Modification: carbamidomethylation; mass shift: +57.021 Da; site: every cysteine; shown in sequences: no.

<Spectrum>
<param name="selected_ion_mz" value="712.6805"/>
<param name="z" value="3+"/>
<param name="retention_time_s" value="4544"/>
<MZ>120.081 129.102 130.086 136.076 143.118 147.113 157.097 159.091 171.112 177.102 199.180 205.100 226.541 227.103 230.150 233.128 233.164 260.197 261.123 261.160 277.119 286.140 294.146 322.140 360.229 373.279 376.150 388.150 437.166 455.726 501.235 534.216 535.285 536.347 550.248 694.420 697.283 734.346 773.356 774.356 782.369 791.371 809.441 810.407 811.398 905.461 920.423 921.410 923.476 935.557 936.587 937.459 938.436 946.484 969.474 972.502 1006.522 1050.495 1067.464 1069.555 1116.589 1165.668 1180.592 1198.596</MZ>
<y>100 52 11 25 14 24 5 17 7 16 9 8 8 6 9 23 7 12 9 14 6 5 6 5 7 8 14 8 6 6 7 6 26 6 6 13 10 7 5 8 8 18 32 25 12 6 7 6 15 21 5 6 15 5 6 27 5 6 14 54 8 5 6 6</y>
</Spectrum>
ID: TKEGNGFGFEPYDSAYLLK (confidence 99%)
Formula: C99H142N22O31; Theoretical neutral mass: 2135.0211 Da; Precursor error: -0.7 ppm; Bond coverage: 13 of 18; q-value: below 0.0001; Protein's organism: Fervidobacterium pennivorans; Precursor neutral mass: 2135.020 Da; Termini: one end was not made by the enzyme; Order not shown by the fragments: T1-K2, E3-G6, S14-A15
Fragment matches:
120.081  immonium F
129.102  y(1)-H2O
130.086  y(1)-NH3
136.076  immonium Y
147.113  y(1)
227.103  int. EP
230.150  b(2)
233.128  int. PY-CO
260.197  y(2)
261.123  int. PY
277.119  int. FE
294.146  b(6) 2+
322.140  int. SAY
373.279  y(3)
376.150  int. PYD
437.166  int. YDSA
534.216  int. PYDSA
535.285  y(9) 2+
536.347  y(4)
694.420  y(6)
697.283  int. PYDSAY
734.346  b(7)
773.356  b(8)-H2O
791.371  b(8)
809.441  y(7)
920.423  b(9)-H2O
921.410  b(9)-NH3
938.436  b(9)
972.502  y(8)
1069.555  y(9)
1180.592  y(10)-H2O
1198.596  y(10)

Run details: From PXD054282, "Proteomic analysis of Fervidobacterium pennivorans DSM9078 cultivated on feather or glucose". The specimen is from Fervidobacterium pennivorans DSM 9078. Sample conditions: strain: DSM 9078; genome: CP003260. The peptides result from digestion with trypsin. Instrument: Orbitrap Exploris 480.